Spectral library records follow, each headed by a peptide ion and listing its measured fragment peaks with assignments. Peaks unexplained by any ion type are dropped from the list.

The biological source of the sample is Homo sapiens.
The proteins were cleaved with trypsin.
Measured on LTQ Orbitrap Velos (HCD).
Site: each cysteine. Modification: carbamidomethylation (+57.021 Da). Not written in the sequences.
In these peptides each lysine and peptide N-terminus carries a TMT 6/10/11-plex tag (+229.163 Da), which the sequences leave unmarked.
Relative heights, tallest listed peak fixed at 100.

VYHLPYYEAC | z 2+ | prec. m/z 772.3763
102.055 = 3.3 E immonium
110.071 = 52.4 H immonium
133.043 = 7.5 C(cam) immonium
136.076 = 28.3 Y immonium
179.049 = 40.8 y1
211.144 = 3.7 internal LP
230.170 = 59.2 tag ion
233.129 = 53.7 internal PY-CO
250.086 = 13.1 y2
261.123 = 31.3 internal PY
265.118 = 5.2 internal YE-CO
293.113 = 9.3 internal YE
299.139 = 7.3 internal YY-CO
301.130 = 4.9 internal YH
301.244 = 19.5 a1
327.134 = 2.6 internal YY
329.239 = 45.0 b1
414.213 = 2.9 internal YHL
420.252 = 4.6 b5^2
424.187 = 7.3 internal PYY
464.307 = 13.1 a2
492.302 = 92.1 b2
553.229 = 3.5 internal PYYE
601.366 = 39.8 a3
629.361 = 100.0 b3
714.450 = 8.8 a4
742.445 = 29.2 b4
Chance of being right: 99%

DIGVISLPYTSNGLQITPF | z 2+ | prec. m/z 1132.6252
120.081 = 14.1 F immonium
230.170 = 48.9 tag ion
263.139 = 47.3 y2
345.197 = 15.5 b1
364.189 = 12.7 y3
458.281 = 19.5 b2
515.302 = 34.6 b3
586.376 = 37.6 a4
614.371 = 100.0 b4
727.456 = 56.0 b5
796.475 = 53.5 b6-H2O
814.486 = 81.7 b6
909.560 = 33.6 b7-H2O
927.571 = 24.2 b7
Chance of being right: 99%

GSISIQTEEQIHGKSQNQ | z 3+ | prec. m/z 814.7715
101.071 = 8.9 Q immonium
102.055 = 3.9 E immonium
110.071 = 31.3 H immonium
195.088 = 2.0 internal HG
230.170 = 35.0 tag ion
231.097 = 2.9 internal TE
242.150 = 2.0 internal IQ
259.197 = 2.6 a1
287.192 = 12.7 b1
346.229 = 13.5 a2
374.224 = 36.1 b2
415.287 = 2.6 internal GK
445.298 = 6.2 internal KS
459.313 = 26.9 a3
469.298 = 2.5 b3-H2O
487.308 = 40.1 b3
546.345 = 12.0 a4
556.329 = 21.6 b4-H2O
574.340 = 100.0 b4
659.429 = 27.9 a5
669.413 = 10.6 b5-H2O
687.424 = 33.8 b5
797.471 = 3.3 b6-H2O
873.460 = 2.3 y6-NH3
890.489 = 7.1 y6
1027.549 = 3.2 y7
1045.569 = 3.1 b8
1174.617 = 3.5 b9
1302.677 = 2.2 b10
Chance of being right: 99%

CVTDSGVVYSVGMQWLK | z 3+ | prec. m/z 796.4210
101.071 = 8.7 Q immonium
104.053 = 7.3 M immonium
136.076 = 40.2 Y immonium
159.092 = 7.7 W immonium
161.074 = 3.9 internal GM-CO
189.069 = 4.3 internal GM
223.108 = 3.0 internal YS-CO
230.170 = 40.4 tag ion
233.092 = 4.4 internal YS-H2O
244.129 = 4.2 internal SGV
251.103 = 4.8 internal YS
260.106 = 4.0 internal MQ
317.128 = 5.0 internal GMQ
362.206 = 4.4 a1
376.276 = 57.6 y1
390.201 = 13.9 b1
416.197 = 8.7 internal VGMQ
461.275 = 5.4 a2
489.269 = 14.7 b2
489.360 = 48.6 y2
590.317 = 7.7 b3
675.439 = 26.8 y3
705.344 = 31.1 b4
786.470 = 5.7 y4-NH3
792.376 = 15.0 b5
803.497 = 8.8 y4
821.402 = 5.0 a6
831.386 = 8.3 b6-H2O
849.397 = 100.0 b6
920.471 = 24.1 a7
930.455 = 2.5 b7-H2O
934.537 = 3.9 y5
948.465 = 75.0 b7
991.559 = 13.5 y6
1019.538 = 2.9 a8
1047.534 = 26.9 b8
1210.600 = 3.0 b9
1279.618 = 6.0 b10-H2O
Chance of being right: 99%